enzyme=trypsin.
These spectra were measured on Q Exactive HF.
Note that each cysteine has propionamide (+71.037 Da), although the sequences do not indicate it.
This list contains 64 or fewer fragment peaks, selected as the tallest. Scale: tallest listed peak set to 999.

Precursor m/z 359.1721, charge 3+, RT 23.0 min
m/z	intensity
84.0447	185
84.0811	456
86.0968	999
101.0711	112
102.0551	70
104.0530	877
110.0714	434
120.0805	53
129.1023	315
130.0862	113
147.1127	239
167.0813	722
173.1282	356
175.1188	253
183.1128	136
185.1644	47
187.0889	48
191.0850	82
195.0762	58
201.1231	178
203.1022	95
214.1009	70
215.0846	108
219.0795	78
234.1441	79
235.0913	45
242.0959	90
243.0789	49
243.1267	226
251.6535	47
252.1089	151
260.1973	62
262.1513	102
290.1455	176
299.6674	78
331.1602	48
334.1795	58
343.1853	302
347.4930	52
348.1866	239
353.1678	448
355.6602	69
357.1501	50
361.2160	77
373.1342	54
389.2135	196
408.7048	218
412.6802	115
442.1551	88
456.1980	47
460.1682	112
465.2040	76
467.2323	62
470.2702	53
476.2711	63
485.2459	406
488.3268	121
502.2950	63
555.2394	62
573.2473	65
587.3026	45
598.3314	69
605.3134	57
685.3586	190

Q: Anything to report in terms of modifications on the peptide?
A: No, none to report.

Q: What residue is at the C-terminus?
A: It is lysine (K).

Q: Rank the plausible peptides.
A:
1. QMMSIHNSK - very strong, 99%

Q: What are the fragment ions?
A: {"86.0968": "immonium L/I", "104.0530": "immonium M", "84.0811": "immonium K-NH3", "353.1678": "p-H2O+++", "110.0714": "immonium H", "485.2459": "y4", "173.1282": "internal SI-CO", "129.1023": "y1-H2O", "343.1853": "y6++", "147.1127": "y1", "348.1866": "y3", "243.1267": "y4++", "408.7048": "y7++", "685.3586": "y6", "84.0447": "immonium Q-NH3", "201.1231": "internal SI", "252.1089": "internal HN", "183.1128": "internal SI-H2O", "412.6802": "b7-H2O++", "130.0862": "y1-NH3", "101.0711": "a1", "460.1682": "b4-H2O", "242.0959": "b2-H2O", "191.0850": "internal MS-CO", "234.1441": "y2", "299.6674": "y5++", "219.0795": "internal MS", "465.2040": "b8++", "598.3314": "y5", "355.6602": "b6-H2O++", "573.2473": "b5-H2O", "467.2323": "y4-H2O", "334.1795": "y6-H2O++", "373.1342": "b3-H2O", "243.0789": "b2-NH3", "331.1602": "y3-NH3", "456.1980": "b8-H2O++"}

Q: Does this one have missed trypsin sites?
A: None.

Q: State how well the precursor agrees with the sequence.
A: A theoretical m/z of 359.1723 puts the error at -0.5 ppm.

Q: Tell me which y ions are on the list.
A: y1, y2, y3, y4, y5, y6 and y7.